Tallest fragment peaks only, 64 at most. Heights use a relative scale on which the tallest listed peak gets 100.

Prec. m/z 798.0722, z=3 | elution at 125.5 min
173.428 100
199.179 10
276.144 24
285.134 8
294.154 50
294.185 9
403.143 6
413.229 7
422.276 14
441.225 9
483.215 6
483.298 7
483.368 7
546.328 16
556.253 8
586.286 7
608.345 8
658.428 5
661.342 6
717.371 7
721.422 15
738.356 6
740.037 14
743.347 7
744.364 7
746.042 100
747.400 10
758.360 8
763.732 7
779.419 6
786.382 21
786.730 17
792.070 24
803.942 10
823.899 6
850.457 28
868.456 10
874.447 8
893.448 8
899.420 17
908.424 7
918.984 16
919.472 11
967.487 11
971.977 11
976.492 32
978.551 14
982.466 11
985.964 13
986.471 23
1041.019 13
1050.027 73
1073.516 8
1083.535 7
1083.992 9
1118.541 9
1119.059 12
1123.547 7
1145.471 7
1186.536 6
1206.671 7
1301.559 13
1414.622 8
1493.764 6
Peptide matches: {"GVHFDTELTADDLKELADKFK": "firm"}
Modifications: none
Calculated monoisotopic mass: 2391.1958 Da
Mass error: -0.4 ppm
Share of listed intensity explained: 66%
Cleavages seen: 17 of 20
Organism: Enterocloster citroniae
Annotation:
294.185 → y2 +FK
422.276 → y3 +K
608.345 → y5 +AD
721.422 → y6 +L
850.457 → y7 +E
978.551 → y8 +K
546.328 → y9(2+) +L
1206.671 → y10 +D
661.342 → y11(2+) +D
1493.764 → y13 +TA
747.400 → y13(2+)
803.942 → y14(2+) +L
868.456 → y15(2+) +E
918.984 → y16(2+) +T
976.492 → y17(2+) +D
1118.541 → y19(2+) +HF
746.042 → y19(3+)
294.154 → b3 +GVH
441.225 → b4 +F
556.253 → b5 +D
899.420 → b8 +TEL
1186.536 → b11 +TAD
1301.559 → b12 +D
1414.622 → b13 +L
985.964 → b18(2+)
1050.027 → b19(2+) +K
1123.547 → b20(2+) +F
967.487 → y17-18(2+)
276.144 → b3-18
982.466 → b9-18
1041.019 → b19-18(2+)
413.229 → a4
792.070 → p-18(3+)
285.134 → internal HF
403.143 → internal TADD
986.471 → b18(2+) M+1

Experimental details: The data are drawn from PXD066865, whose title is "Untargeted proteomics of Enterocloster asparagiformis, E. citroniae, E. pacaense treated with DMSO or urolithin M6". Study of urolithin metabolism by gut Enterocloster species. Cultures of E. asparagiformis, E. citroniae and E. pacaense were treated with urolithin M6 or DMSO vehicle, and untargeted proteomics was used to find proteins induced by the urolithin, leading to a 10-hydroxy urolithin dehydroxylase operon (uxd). Sample conditions: material: cell lysate; treatment: vehicle (DMSO); time: 4 h. Proteolytic enzyme: trypsin. Data acquired on Orbitrap Fusion.